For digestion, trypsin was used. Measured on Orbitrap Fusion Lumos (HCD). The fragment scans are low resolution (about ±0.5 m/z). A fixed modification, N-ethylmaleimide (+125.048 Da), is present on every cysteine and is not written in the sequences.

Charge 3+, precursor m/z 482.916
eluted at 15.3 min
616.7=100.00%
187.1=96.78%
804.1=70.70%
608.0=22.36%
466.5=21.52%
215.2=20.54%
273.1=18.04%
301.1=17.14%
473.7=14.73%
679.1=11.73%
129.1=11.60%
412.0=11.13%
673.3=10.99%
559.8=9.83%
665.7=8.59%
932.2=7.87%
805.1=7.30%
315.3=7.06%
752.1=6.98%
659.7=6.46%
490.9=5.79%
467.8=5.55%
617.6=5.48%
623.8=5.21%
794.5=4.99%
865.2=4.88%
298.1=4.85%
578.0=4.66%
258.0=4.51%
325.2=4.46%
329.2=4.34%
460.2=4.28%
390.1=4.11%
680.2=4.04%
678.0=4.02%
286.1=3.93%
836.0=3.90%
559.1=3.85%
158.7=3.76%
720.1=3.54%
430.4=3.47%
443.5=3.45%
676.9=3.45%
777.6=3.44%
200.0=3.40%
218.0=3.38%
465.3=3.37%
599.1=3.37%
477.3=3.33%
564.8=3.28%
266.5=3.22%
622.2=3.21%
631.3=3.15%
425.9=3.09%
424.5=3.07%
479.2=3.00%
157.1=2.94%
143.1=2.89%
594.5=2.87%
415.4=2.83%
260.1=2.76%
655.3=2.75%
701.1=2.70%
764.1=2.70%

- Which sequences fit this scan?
  TINWKPESTGTGR, probability 99%

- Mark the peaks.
  immonium W at 158.7, a2 at 187.1, a3 at 301.1, y4 at 390.1, y9++ at 466.5, y10++ at 559.8, y6 at 578.0, y11++ at 616.7, y12++ at 673.3, y8 at 804.1, y8 M+1 at 805.1, y9 at 932.2

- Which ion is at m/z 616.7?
  m/z 616.7 represents y11++, namely the last 11 residues (NWKPESTGTGR), charge 2+.

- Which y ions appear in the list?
  y4, y6, y8, y9, y10, y11 and y12.

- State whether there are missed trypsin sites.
  Missed sites: 0.